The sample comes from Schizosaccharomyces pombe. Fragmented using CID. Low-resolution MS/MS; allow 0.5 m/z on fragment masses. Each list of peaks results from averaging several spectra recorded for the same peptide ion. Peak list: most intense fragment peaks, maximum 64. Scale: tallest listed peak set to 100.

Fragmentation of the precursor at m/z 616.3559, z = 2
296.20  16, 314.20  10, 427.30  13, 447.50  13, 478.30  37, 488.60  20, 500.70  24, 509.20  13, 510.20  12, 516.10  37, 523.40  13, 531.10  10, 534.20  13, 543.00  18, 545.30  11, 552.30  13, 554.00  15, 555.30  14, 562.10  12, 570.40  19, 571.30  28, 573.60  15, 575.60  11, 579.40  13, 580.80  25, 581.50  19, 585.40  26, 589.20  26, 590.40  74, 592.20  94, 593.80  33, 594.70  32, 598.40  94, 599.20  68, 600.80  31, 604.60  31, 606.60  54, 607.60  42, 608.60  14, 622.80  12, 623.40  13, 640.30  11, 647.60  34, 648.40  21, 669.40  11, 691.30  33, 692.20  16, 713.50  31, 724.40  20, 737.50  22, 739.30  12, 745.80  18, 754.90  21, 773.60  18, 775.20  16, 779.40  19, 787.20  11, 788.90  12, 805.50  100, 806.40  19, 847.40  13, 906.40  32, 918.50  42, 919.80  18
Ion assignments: 478.30 = y4; 592.20 = y5; 691.30 = y6; 805.50 = y7; 918.50 = y8; 314.20 = b3; 427.30 = b4; 640.30 = b6; 296.20 = b3-H2O; 523.40 = b5-H2O; 623.40 = b6-NH3; 737.50 = b7-NH3; 692.20 = y6 isotope; 806.40 = y7 isotope
Best hit: LSILNVNPFSK, very strong, 99%
Modified residues: none
Theoretical neutral mass: 1230.6972 Da
Matched intensity: 27%